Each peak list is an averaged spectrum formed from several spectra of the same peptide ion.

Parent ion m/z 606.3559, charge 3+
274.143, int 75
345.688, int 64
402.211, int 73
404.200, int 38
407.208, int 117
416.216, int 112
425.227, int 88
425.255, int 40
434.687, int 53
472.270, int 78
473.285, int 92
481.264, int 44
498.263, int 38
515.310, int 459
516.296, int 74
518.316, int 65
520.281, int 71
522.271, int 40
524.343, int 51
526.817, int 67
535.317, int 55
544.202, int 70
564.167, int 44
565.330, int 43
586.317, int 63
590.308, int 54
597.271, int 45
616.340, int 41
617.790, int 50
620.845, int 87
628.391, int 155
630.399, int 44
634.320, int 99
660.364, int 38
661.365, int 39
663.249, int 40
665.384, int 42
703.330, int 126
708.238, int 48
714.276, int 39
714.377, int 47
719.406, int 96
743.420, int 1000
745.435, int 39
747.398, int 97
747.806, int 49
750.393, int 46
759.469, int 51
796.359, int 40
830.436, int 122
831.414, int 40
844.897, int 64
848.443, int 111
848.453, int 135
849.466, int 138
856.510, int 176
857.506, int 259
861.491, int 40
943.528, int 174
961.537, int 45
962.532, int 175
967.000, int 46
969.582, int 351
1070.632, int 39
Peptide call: SPHVVNLTLIDLPGLTK
Probability correct: 0.99
Monoisotopic mass: 1816.0458 Da
Matched peaks: [(416.216, "b8-NH3++"), (472.270, "b9-H2O++"), (481.264, "b9++"), (515.310, "y5+"), (520.281, "b5+"), (526.817, "y10-H2O++"), (586.317, "b11-H2O++"), (628.391, "y6+"), (634.320, "b6+"), (660.364, "internal PHVVNL"), (719.406, "a7+"), (743.420, "y7+"), (747.398, "b7+"), (830.436, "b8-H2O+"), (831.414, "b8-NH3+"), (848.453, "b8+"), (849.466, "b8+ iso1"), (856.510, "y8+"), (943.528, "b9-H2O+"), (961.537, "b9+"), (969.582, "y9+"), (1070.632, "y10+")]

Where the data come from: The sample was taken from Zea mays. Fragmentation used: CID.